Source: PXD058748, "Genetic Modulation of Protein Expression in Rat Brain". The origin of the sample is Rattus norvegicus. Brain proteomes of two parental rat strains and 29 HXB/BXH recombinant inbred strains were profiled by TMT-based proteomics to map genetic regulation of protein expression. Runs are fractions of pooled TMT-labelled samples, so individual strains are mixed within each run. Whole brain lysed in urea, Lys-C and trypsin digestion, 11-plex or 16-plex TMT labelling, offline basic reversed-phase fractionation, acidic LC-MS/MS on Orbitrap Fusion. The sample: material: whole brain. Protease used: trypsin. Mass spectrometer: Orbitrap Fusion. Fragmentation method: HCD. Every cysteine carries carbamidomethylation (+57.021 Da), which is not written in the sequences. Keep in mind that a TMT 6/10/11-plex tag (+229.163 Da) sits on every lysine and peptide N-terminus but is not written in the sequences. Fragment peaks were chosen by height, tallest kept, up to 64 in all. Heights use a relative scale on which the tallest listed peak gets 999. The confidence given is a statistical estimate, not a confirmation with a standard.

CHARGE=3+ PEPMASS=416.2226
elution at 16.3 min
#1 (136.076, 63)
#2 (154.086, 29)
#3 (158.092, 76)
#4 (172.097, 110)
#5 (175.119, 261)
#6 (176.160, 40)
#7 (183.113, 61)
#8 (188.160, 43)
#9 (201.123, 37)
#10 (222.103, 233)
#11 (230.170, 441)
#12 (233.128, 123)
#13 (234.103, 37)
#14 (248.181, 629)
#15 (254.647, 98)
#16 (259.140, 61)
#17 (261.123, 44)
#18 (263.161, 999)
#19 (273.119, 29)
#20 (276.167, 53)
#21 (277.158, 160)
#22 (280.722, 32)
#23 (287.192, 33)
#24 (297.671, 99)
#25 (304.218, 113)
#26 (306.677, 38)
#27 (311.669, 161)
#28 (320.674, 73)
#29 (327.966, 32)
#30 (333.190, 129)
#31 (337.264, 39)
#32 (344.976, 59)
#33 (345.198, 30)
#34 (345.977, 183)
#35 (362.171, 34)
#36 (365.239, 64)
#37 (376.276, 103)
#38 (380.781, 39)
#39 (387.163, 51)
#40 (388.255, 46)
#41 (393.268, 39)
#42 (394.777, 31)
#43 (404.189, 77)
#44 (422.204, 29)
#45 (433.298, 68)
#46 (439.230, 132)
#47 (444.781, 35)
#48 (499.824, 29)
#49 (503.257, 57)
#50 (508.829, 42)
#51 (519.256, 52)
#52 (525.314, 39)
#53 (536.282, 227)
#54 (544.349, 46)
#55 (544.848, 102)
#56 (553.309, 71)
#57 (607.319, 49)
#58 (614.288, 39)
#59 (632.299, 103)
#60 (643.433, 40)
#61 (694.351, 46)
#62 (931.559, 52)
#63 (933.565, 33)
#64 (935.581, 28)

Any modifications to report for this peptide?
None to report.

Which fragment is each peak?
| m/z | ion |
|---|---|
| 175.119 | y1 +R |
| 276.167 | y2 +T |
| 439.230 | y3 +Y |
| 536.282 | y4 +P |
| 607.319 | y5 +A |
| 694.351 | y6 +S |
| 553.309 | b2 +WH |
| 277.158 | b2^2 |
| 320.674 | b3^2 +S |
| 158.092 | y1-17 |
| 259.140 | y2-17 |
| 422.204 | y3-17 |
| 519.256 | y4-17 |
| 311.669 | b3-18^2 |
| 388.255 | a1 |
| 525.314 | a2 |
| 362.171 | int PYT |
| 136.076 | immonium Y |
| 230.170 | intact tag |

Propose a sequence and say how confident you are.
WHSAPYTR
Conf.: near certain, 99%